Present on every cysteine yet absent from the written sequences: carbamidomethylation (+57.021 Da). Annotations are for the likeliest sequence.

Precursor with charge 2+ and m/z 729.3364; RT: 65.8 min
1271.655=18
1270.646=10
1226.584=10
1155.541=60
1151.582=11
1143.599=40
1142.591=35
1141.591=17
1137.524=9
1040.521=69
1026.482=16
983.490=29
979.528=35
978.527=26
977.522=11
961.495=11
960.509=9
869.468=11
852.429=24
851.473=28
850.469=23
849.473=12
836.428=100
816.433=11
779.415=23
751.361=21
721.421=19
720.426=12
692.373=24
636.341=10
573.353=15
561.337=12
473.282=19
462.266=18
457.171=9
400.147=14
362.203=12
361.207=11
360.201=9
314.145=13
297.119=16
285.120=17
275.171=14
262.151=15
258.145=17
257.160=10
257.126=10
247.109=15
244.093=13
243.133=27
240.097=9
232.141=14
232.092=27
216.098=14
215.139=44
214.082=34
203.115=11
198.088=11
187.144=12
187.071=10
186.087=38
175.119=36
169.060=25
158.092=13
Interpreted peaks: {"175.12": "y1", "262.15": "y2", "462.27": "y4", "561.34": "y5", "692.37": "y6", "779.42": "y7", "836.43": "y8", "983.49": "y9", "1040.52": "y10", "1155.54": "y11", "1226.58": "y12", "232.09": "b3", "158.09": "y1-NH3", "1137.52": "y11-H2O", "214.08": "b3-H2O", "285.12": "b4-H2O", "400.15": "b5-H2O", "457.17": "b6-H2O", "198.09": "int(GSA-H2O)", "216.10": "int(GSA)", "244.09": "int(ADG)"}
Proposed sequence: SGSADGFGSMVTVSR
Estimated probability: 99%
Next best: n/a
Formula: C59H96N18O23S; Calculated monoisotopic mass: 1456.6616 Da; Bonds covered: 11 of 14; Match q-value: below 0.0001; Protein match: Periplasmic chaperone PpiD (ppiD, Q1LM65); Protein positions: 531-545; Protein's organism: Cupriavidus metallidurans; Precursor neutral mass: 1456.658 Da; Order not shown by the fragments: S1-S3, T12-V13

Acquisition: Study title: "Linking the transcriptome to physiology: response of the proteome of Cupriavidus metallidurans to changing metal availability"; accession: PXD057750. Sample origin: Cupriavidus metallidurans CH34. The sample: medium: Tris-buffered mineral salt medium with sodium gluconate. Proteolytic enzyme: trypsin. Peptides were fragmented with HCD and the spectra were recorded on Orbitrap Exploris 480.